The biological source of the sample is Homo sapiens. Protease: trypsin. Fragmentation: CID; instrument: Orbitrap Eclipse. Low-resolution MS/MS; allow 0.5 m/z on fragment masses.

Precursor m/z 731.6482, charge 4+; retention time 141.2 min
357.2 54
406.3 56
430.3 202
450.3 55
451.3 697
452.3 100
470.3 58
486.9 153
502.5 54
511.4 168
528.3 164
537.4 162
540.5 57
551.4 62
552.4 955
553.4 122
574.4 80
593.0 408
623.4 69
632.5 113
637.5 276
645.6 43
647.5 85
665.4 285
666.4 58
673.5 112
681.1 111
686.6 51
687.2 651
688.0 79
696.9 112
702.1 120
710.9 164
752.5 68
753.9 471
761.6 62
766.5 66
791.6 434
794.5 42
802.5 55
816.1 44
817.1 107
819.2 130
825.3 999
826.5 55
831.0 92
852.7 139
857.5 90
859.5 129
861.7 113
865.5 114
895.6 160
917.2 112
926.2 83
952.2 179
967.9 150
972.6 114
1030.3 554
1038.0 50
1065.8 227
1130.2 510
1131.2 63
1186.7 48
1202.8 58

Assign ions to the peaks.
451.3: y1 +K[TMTpro], 552.4: y2 +T, 665.4: y3 +L, 794.5: y4 +E, 865.5: y5 +A, 511.4: y6++ +R, 632.5: y8++ +EL, 696.9: y9++ +E, 761.6: y10++ +E, 861.7: y12++ +AE, 926.2: y13++ +E, 406.3: b1 +[TMTpro]-T, 574.4: b3 +PA, 673.5: b4 +V, 802.5: b5 +E, 859.5: b6 +G, 972.6: b7 +L, 1202.8: b9 +TE, 637.5: b10++ +A, 702.1: b11++ +E, 766.5: b12++ +E, 831.0: b13++ +E, 895.6: b14++ +E, 952.2: b15++ +L, 1030.3: b16++ +R, 1065.8: b17++ +A, 1130.2: b18++ +E, 1186.7: b19++ +L, 647.5: y3-H2O, 752.5: y10-H2O++, 817.1: y11-H2O++, 852.7: y12-H2O++, 452.3: y1 isotope, 553.4: y2 isotope, 666.4: y3 isotope

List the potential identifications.
[TMTpro]-TPAVEGLTEAEEEELRAELTK[TMTpro] - 99%